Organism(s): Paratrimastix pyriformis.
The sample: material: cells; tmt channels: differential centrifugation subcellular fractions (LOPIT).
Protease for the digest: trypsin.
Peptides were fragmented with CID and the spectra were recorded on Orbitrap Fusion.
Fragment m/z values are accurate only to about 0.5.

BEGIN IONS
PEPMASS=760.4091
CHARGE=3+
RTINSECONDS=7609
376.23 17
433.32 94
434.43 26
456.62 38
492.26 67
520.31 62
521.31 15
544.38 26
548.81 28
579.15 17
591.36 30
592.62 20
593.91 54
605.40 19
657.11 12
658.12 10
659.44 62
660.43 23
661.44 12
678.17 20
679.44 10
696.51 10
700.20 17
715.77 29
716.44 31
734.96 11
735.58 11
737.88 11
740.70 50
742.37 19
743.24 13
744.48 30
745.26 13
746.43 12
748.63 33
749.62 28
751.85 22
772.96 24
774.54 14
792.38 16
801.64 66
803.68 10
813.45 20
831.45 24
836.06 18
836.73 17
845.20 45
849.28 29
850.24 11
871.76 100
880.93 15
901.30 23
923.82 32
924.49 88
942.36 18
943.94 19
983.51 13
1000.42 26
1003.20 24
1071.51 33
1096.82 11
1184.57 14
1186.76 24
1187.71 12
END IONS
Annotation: 376.23: y1 | 433.32: y2 | 520.31: y3 | 591.36: y4 | 544.38: b3 | 1186.76: b9 | 593.91: b9 2+ | 744.48: b12 2+ | 772.96: b13 2+ | 801.64: b14 2+ | 845.20: b15 2+ | 880.93: b16 2+ | 831.45: y8-H2O | 836.06: b15-H2O 2+ | 659.44: b10 2+ or b4 | 735.58: b12-H2O 2+ or y6 | 792.38: y7 or b14-H2O 2+ | 434.43: y2 13C | 521.31: y3 13C | 1187.71: b9 13C
Best match: [TMT6plex]-VSQDSPMLVMLGGGSASGK[TMT6plex], almost certain, 99%
Monoisotopic mass: 2278.2067 Da
Bonds covered: 9 of 18
Organism: Paratrimastix pyriformis
Neutral mass: 2278.205 Da
Peptide ends: one end was not made by the enzyme
Residues whose order the peaks leave open: V1-Q3, D4-V9, M10-G12